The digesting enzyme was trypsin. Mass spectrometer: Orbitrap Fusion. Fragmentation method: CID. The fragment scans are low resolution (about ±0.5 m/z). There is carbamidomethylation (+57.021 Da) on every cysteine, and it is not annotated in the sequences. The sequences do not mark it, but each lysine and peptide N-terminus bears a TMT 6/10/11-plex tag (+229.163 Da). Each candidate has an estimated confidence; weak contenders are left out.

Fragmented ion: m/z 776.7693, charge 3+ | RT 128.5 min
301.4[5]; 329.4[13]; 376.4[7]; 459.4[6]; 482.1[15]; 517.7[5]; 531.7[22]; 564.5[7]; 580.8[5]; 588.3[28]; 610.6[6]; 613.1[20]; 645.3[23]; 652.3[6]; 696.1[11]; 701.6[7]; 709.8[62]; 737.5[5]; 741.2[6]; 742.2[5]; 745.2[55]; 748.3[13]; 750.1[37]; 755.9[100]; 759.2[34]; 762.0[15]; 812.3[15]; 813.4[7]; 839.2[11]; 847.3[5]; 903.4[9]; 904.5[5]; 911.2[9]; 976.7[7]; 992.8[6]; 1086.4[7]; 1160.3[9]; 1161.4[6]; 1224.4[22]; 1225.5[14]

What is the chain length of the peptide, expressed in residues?
Peptide length = 13 residues.

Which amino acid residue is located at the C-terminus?
K, lysine.

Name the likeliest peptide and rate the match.
  DKLFVINEVCEM[+15.9949]K	0.99

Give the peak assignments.
709.8 -> b8++; 750.1 -> b9-H2O++; 759.2 -> b9++; 588.3 -> b6++; 645.3 -> b7++; 531.7 -> b5++; 812.3 -> y4; 482.1 -> b4++; 748.3 -> y10-H2O++; 839.2 -> b10++; 911.2 -> y5; 903.4 -> b11++; 376.4 -> y1; 813.4 -> y4 iso1; 652.3 -> y3; 992.8 -> y12++

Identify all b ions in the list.
b4, b5, b6, b7, b8, b9, b10 and b11.

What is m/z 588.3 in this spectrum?
The ion observed at m/z 588.3 is b6++. It represents the first 6 residues (DKLFVI), charge 2+.